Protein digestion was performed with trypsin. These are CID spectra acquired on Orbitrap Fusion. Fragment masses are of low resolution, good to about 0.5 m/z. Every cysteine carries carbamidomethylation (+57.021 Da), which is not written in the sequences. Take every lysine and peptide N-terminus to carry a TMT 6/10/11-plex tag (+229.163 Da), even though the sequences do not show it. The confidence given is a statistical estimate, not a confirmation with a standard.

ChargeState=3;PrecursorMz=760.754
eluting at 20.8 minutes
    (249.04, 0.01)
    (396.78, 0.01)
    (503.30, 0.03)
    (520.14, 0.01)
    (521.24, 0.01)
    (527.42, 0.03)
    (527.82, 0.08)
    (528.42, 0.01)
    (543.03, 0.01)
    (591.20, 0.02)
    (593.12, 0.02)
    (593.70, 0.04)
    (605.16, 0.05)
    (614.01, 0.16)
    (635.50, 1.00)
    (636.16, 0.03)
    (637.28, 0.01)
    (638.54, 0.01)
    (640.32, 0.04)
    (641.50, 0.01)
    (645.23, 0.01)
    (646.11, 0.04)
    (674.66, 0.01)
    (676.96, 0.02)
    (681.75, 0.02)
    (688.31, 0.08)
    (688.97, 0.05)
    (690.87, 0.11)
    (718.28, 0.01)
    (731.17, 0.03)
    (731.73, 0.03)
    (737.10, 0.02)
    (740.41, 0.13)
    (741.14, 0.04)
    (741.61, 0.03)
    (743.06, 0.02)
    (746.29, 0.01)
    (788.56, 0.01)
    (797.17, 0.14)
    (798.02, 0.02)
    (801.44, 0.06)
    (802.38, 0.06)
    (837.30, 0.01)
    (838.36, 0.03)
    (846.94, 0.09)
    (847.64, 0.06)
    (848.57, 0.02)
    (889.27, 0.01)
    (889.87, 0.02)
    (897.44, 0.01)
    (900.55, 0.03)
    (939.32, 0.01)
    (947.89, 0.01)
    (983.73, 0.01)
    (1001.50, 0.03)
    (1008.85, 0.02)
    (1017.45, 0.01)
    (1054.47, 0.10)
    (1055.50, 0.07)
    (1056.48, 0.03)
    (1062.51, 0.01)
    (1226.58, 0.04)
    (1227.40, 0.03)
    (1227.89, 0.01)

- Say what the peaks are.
    527.82 b8++
  614.01 y11++
  688.31 y6
  690.87 b11++
  740.41 b12++
  797.17 b13++
  801.44 y7
  838.36 b6
  900.55 y8
  1001.50 y9
  1054.47 b8
  1055.50 b8 isotope
  1226.58 y11
  1227.40 y11 isotope

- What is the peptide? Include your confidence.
  HESGVVTDPQTVLPTTTLR - 99%